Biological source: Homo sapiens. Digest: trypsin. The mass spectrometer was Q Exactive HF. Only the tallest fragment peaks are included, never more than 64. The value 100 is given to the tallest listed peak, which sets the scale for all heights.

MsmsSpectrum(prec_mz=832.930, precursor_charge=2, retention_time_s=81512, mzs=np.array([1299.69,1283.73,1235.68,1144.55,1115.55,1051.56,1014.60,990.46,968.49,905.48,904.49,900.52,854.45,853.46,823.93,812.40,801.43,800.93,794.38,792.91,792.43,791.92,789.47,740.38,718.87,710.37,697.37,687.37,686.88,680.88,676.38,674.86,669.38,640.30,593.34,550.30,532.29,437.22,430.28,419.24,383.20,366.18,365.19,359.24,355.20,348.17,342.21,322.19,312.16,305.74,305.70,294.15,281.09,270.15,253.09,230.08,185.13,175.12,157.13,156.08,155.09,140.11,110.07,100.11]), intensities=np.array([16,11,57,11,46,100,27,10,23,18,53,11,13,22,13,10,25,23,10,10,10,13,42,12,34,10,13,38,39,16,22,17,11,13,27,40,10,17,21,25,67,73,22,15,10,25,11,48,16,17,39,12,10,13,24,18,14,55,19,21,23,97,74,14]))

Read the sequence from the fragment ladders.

In neutral form, the 2+ precursor at m/z 832.930 has a mass of 1663.845 Da.

The y series is read from the C-terminus and starts from water plus a proton (19.018):
y1 175.12: +156.10 = R
y? 359.24: +184.12 = a gap that fits A + L/I (order open)
y? 430.28: +71.04 = A
y? 593.34: +163.06 = Y
y? 740.38: +147.04 = M(+15.99)
y? 853.46: +113.08 = L/I
y? 968.49: +115.03 = D
y? 1115.55: +147.06 = F
y? 1299.69: +184.14 = a gap that fits A + L/I (order open)
Delta mass, final y ion to intact peptide (MH+): 365.16 = an open gap

b ladder, read from the N-terminal end, beginning with a proton (1.007):
b? 366.18: +365.17 = an open gap
b? 550.30: +184.12 = a gap that fits A + L/I (order open)
b? 697.37: +147.07 = F
b? 812.40: +115.03 = D

Partial sequence: [365.17 Da][184.12 Da]FDLM[+15.9949]YA[184.12 Da]R. Leu and Ile weigh the same, so both are written L.

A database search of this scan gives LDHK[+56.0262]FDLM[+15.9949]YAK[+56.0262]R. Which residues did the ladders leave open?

- LDH: calculated 365.170, observed 365.17
- K[+56.0262]: calculated 184.121, observed 184.12
- K[+56.0262]: calculated 184.121, observed 184.12
Whole peptide: calculated 1663.839 Da, measured 1663.845.

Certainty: 0.90
Ions assigned: y8-CH4SO = 1051.56 | imm. H = 110.07 | b3 = 366.18 | y9-CH4SO = 1235.68 | y1 = 175.12 | y7-CH4SO = 904.49 | y8 = 1115.55 | y6-CH4SO = 789.47 | b4 = 550.30 | y10-CH4SO²⁺ = 686.88 | y10²⁺ = 718.87 | y4 = 593.34 | b3-H2O = 348.17 | precursor-CH4SO²⁺+i = 801.43 | y7 = 968.49 | precursor-CH4SO²⁺ = 800.93 | y5-CH4SO = 676.38 | y6 = 853.46 | y3 = 430.28 | DHK[+56.0262] internal = 437.22 | y9 = 1299.69 | y2 = 359.24 | b5 = 697.37 | precursor-H2O²⁺ = 823.93 | y5 = 740.38 | y2-NH3 = 342.21 | b6-H2O = 794.38 | b6 = 812.40 | b4-H2O = 532.29